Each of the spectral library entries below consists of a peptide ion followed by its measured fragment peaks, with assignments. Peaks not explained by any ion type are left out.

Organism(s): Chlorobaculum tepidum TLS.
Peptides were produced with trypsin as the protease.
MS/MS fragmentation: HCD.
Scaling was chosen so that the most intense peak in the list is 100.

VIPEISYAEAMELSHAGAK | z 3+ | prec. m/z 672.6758
185.165	100	a2
200.139	12	y2-18
201.123	27	y2-17
213.160	19	b2
275.171	10	y3
340.187	36	int IPE
346.209	22	y4
427.219	15	int PEIS
483.268	20	y5
570.300	43	y6
572.273	12	y11^2
601.958	13	y17^3
661.321	14	int PEISYA
683.383	40	y7
689.328	10	y13^2
732.842	16	y14^2
789.385	15	y15^2
812.427	50	y8
902.434	16	y17^2
943.466	38	y9
1014.506	43	y10
1143.546	32	y11
1214.583	39	y12
1377.647	13	y13
1464.674	31	y14
Chance of being right: 99%

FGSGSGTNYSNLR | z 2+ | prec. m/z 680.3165
184.071	10	int SN-18
202.082	6	int SN
205.097	43	b2
232.093	4	int SGS
274.119	11	b3-18
288.203	12	y2
289.114	5	int GSGS
292.129	16	b3
402.245	8	y3
418.172	7	b5-18
489.278	71	y4
506.246	4	y9^2
569.268	11	y11-18^2
576.240	5	b7-18
652.341	43	y5
766.384	60	y6
867.431	34	y7
906.440	8	y8-18
907.433	9	y8-17
924.453	100	y8
993.471	7	y9-18
994.459	5	y9-17
1011.484	47	y9
1050.491	6	y10-18
1068.505	62	y10
1137.524	9	y11-18
1155.538	40	y11
1194.542	8	y12-18
1212.559	45	y12
Chance of being right: 99%

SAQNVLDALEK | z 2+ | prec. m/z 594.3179
185.128	4	int AL
186.124	5	int NV-28
200.103	8	int AQ
214.118	7	int NV
243.108	16	int QN
258.145	21	y2-18
269.124	6	b3-18
276.155	24	y2
287.135	11	b3
300.155	17	int LDA
342.176	5	int QNV
384.151	11	b4-17
389.240	17	y3
401.178	14	b4
429.198	7	int DALE
460.277	39	y4
500.248	9	b5
506.277	33	y9-18^2
575.303	46	y5
688.388	100	y6
787.456	40	y7
884.474	10	y8-17
901.498	67	y8
1012.532	24	y9-17
1029.556	13	y9
Chance of being right: 99%